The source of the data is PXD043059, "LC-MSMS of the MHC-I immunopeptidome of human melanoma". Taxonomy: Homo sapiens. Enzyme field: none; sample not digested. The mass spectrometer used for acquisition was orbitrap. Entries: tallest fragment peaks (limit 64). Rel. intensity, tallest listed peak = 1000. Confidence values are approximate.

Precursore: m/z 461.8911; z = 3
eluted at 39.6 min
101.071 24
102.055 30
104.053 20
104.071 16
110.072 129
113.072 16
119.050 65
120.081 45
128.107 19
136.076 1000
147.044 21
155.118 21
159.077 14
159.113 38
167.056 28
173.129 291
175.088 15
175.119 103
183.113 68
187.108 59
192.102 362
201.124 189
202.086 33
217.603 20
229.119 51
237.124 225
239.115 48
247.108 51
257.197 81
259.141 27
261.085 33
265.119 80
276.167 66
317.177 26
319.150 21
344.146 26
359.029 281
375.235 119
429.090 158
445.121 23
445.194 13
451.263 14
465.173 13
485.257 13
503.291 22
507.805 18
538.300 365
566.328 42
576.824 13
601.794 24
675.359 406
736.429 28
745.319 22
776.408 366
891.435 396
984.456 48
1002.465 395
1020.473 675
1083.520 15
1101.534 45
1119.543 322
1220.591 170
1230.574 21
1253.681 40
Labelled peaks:
mz,ion
175.119,y1
276.167,y2
375.235,y3
538.300,y4
675.359,y5
776.408,y6
891.435,y7
1020.473,y8
1119.543,y9
1220.591,y10
265.119,b2
259.141,y2-17
1002.465,y8-18
1101.534,y9-18
601.794,y10-18^2
247.108,b2-18
237.124,a2
173.129,TV-28 internal
183.113,TV-18 internal
201.124,TV internal
229.119,VE internal
239.115,TH internal
344.146,VED internal
445.194,TVED internal
102.055,immonium E
110.072,immonium H
136.076,immonium Y
Interpretation: YTVEDTHYVTR
How sure: 0.99
Formula: C61H90N16O21
Calculated monoisotopic mass: 1382.6466 Da
Intensity explained: 76%
Backbone bonds with an ion: 10 of 10
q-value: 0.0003
Protein: Protein flightless-1 homolog (FLII, Q13045)
Location: 610-620
Species: Homo sapiens
Order not fixed by the main ion series: none